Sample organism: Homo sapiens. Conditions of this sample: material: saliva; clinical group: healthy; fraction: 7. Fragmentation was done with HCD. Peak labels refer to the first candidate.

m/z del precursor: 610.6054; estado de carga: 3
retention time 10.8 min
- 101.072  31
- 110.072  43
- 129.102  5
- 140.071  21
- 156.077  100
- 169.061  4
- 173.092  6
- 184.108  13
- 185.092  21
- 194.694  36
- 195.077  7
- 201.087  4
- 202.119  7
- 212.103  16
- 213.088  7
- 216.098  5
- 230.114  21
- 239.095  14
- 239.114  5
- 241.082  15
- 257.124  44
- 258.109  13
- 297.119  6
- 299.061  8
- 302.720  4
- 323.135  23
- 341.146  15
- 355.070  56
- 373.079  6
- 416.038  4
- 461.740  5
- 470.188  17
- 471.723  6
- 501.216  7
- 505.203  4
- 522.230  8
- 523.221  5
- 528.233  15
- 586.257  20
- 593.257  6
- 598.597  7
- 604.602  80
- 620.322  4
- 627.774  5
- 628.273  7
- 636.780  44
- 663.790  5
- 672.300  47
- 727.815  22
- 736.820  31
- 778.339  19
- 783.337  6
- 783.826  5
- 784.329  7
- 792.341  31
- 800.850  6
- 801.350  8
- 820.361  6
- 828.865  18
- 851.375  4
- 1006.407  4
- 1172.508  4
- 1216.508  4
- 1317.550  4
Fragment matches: {"156.077": "y1 +H", "257.124": "y2 +T", "471.723": "y8++", "586.257": "y10++ +ND", "636.780": "y11++ +T", "736.820": "y13++ +EA", "800.850": "y14++ +Q", "851.375": "y15++ +T", "230.114": "b2 +QT", "672.300": "b12++", "239.114": "y2-H2O", "627.774": "y11-H2O++", "628.273": "y11-NH3++", "727.815": "y13-H2O++", "792.341": "y14-NH3++", "212.103": "b2-H2O", "213.088": "b2-NH3", "341.146": "b3-NH3", "470.188": "b4-NH3", "663.790": "b12-NH3++", "778.339": "b14-H2O++", "828.865": "b15-H2O++", "101.072": "a1", "202.119": "a2", "604.602": "precursor-H2O+++", "173.092": "int. AT", "201.087": "int. EA", "216.098": "int. TN", "258.109": "int. QE", "110.072": "imm(H)", "801.350": "y14++ isotope"}
Proposed peptides:
1. QTQEATNDQNRGTETH (prob. 99%)
Formula: C70H112N26O32; Calculated monoisotopic mass: 1828.7936 Da; Share of listed intensity explained: 67%; Source protein: Cornulin (CRNN, Q9UBG3)